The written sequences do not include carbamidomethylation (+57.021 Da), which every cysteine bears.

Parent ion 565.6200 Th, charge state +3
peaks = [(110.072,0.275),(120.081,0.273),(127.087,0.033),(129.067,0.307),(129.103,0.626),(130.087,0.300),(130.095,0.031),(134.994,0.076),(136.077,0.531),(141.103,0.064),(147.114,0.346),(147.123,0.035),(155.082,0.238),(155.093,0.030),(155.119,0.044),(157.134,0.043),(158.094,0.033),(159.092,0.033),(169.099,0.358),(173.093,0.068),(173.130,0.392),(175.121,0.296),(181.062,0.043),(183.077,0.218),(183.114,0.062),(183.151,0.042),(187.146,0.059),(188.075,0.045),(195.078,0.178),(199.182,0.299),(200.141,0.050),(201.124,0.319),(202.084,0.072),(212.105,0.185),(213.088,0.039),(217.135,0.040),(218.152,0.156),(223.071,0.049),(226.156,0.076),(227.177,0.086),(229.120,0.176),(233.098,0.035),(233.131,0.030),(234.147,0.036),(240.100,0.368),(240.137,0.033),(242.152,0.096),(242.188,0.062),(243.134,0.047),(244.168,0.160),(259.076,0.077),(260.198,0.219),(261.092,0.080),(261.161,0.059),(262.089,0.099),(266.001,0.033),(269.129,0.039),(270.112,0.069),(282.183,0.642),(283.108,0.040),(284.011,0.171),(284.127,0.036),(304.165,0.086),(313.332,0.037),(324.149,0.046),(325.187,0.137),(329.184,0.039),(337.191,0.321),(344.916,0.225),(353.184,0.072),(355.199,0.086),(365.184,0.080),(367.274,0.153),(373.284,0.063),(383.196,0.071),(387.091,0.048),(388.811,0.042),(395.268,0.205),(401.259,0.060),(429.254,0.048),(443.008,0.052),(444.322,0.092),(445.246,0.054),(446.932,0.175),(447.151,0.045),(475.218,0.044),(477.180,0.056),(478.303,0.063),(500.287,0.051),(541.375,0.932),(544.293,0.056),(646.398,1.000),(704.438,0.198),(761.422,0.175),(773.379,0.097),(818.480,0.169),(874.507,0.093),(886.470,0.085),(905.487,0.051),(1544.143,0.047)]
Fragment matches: y1 at 147.114 | y2 at 260.198 | y3 at 373.284 | y3++ at 187.146 | y4 at 444.322 | y5 at 541.375 | y6 at 704.438 | y7 at 818.480 | y1-H2O at 129.103 | y1-NH3 at 130.087 | y2-H2O at 242.188 | b2-H2O at 183.077 | b3-H2O at 270.112 | b4-H2O at 383.196 | a2 at 173.093 | precursor-CH4SO+++ at 544.293 | int PAL at 282.183 | int SLQ at 329.184 | int PALL at 395.268 | int YPAL at 445.246 | int QM(ox)NS at 477.180 | imm Y at 136.077
Possible sequences: {"EASLQM(ox)NSNYPALLK": "99%"}
Modified residues: oxidation on M6; Calculated mass: 1693.8345 Da; Mass error: +2.2 ppm; Bonds covered: 7 of 14; Source protein: Voltage-dependent calcium channel gamma-5 subunit (CACNG5, Q9UF02); Species: Homo sapiens

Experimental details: The sample was obtained from Homo sapiens. Which fragmentation method? HCD.